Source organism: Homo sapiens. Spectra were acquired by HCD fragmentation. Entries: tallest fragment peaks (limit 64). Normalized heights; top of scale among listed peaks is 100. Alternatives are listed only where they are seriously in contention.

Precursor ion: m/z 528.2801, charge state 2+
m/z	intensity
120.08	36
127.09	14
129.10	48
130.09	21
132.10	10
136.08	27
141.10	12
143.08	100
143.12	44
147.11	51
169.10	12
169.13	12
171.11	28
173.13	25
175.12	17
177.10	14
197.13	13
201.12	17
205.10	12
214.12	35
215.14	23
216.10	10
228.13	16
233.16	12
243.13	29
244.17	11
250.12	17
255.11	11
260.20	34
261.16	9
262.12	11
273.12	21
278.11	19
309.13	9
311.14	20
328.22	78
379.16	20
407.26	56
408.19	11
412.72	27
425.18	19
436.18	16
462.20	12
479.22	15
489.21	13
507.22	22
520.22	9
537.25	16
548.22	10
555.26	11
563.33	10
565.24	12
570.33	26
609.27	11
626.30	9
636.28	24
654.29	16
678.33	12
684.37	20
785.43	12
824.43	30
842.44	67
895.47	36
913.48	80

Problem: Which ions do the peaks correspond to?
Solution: [(147.11, "y1"), (260.20, "y2"), (407.26, "y3"), (570.33, "y4"), (684.37, "y5"), (842.44, "y7"), (913.48, "y8"), (143.08, "b1"), (214.12, "b2"), (129.10, "y1-H2O"), (130.09, "y1-NH3"), (824.43, "y7-H2O"), (412.72, "y7-H2O++"), (895.47, "y8-H2O"), (216.10, "internal TN"), (233.16, "internal FI-CO"), (250.12, "internal NY-CO"), (255.11, "internal GTN-H2O"), (261.16, "internal FI"), (273.12, "internal GTN"), (278.11, "internal NY"), (311.14, "internal YF"), (379.16, "internal TNY"), (425.18, "internal NYF"), (436.18, "internal GTNY"), (120.08, "immonium F"), (136.08, "immonium Y")]

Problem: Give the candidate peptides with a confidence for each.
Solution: [Carbamyl]-VAGTNYFIK, high, 99%

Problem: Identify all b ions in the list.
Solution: b1 and b2.